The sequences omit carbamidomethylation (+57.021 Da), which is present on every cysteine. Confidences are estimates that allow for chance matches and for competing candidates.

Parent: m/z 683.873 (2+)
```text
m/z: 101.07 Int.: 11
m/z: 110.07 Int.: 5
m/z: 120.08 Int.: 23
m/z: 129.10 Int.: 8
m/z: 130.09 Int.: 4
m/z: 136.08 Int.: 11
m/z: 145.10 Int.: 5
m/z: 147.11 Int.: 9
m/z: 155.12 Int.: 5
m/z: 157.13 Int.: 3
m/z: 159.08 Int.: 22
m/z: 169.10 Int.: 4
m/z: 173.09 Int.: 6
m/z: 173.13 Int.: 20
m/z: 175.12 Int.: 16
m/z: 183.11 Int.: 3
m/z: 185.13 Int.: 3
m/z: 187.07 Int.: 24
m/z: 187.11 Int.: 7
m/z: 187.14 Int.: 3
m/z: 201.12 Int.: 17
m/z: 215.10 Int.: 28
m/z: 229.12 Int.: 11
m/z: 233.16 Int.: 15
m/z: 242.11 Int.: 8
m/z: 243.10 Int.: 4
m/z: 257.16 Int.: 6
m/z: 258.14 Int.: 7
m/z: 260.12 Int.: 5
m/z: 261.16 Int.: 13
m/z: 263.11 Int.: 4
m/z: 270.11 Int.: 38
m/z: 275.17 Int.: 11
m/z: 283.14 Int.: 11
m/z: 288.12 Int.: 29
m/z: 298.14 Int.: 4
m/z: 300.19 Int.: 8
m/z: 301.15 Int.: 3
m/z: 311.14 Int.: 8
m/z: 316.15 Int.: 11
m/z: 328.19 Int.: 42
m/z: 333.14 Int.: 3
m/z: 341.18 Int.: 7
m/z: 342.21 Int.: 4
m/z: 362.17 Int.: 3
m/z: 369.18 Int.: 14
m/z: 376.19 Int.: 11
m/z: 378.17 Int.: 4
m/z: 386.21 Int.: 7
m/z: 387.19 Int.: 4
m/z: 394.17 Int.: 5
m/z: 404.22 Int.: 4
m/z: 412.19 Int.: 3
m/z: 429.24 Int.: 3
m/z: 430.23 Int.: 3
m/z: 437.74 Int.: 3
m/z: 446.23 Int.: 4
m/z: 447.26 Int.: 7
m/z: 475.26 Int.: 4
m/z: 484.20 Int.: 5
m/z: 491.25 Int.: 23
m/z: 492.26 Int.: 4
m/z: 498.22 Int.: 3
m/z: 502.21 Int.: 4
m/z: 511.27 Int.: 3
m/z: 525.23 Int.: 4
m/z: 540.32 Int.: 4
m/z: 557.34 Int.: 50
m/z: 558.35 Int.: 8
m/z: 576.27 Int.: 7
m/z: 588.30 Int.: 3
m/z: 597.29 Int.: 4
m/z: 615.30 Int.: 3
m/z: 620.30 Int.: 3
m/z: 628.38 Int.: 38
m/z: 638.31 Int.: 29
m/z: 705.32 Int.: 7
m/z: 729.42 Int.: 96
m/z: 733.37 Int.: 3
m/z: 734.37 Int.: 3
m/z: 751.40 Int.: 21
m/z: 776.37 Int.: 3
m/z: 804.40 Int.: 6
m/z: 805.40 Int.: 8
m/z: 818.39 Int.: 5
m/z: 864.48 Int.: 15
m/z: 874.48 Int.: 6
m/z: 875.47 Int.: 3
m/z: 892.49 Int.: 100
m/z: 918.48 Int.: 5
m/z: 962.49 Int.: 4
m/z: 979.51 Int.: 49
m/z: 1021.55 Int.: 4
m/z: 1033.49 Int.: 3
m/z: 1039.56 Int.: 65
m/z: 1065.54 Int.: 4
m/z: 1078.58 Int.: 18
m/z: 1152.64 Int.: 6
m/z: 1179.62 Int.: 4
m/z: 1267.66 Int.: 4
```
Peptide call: VDIFYTAPTAIR - 99%
Explained intensity: 56%
Backbone bonds with an ion: 8 of 11
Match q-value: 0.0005
Source protein: Acetyl-coenzyme A synthetase (acs, A0ABX6EJQ9)
Precursor neutral mass: 1365.731 Da
Stretches of unproven order: P8-I11
Fragment assignments:
120.08,immonium F
136.08,immonium Y
145.10,int. TA-CO
157.13,int. AI-CO
169.10,int. AP
173.09,int. TA
175.12,y1
185.13,int. AI
187.11,a2
201.12,int. DI-CO
215.10,b2
229.12,int. DI
233.16,int. IF-CO
261.16,int. IF
283.14,int. FY-CO
300.19,a3
311.14,int. FY
328.19,b3
341.18,int. APTA
376.19,int. DIF
394.17,int. FYT-H2O
412.19,int. FYT
437.74,y8-H2O^2+
475.26,b4
511.27,y9-H2O^2+
557.34,y5
620.30,b5-H2O
628.38,y6
638.31,b5
729.42,y7
874.48,y8-H2O
875.47,y8-NH3
892.49,y8
1021.55,y9-H2O
1039.56,y9
1152.64,y10
1267.66,y11

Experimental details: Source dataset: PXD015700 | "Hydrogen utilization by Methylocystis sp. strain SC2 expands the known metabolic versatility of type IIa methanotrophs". Sampled organism(s): Methylocystis hydrogenophila. Sample conditions: strain: SC2; material: cells. enzyme=trypsin. What were the spectra measured on? Q Exactive.